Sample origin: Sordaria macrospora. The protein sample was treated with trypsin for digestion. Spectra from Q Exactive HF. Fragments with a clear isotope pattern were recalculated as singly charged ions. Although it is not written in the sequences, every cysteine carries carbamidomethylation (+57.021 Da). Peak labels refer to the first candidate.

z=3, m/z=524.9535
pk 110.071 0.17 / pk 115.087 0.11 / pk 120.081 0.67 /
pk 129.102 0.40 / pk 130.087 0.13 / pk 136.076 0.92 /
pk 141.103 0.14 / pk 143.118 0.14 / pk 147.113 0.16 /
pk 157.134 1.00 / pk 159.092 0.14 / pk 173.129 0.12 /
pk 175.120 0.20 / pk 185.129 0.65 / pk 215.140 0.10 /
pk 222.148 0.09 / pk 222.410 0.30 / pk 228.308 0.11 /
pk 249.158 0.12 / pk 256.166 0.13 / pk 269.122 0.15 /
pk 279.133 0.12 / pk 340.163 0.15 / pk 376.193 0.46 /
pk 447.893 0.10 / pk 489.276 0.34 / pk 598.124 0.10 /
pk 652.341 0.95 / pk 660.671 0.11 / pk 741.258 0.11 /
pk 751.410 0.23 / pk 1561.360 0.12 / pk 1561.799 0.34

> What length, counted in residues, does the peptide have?
The peptide is 15 residues long.

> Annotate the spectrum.
y(1) at 175.120, y(3) at 376.193, y(4) at 489.276, y(5) at 652.341, b(2) at 185.129, b(3) at 256.166, b(8) at 751.410, a(2) at 157.134, internal NPG at 269.122, internal PGNA at 340.163, immonium Y at 136.076

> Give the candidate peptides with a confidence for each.
ALALNPGNAVYLSNR, firm, 99%

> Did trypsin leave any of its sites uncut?
Count: 0.

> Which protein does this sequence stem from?
SGTA homodimerisation domain-containing protein (SMACR_03770, A0A8S8ZHQ7), residues 177 to 191.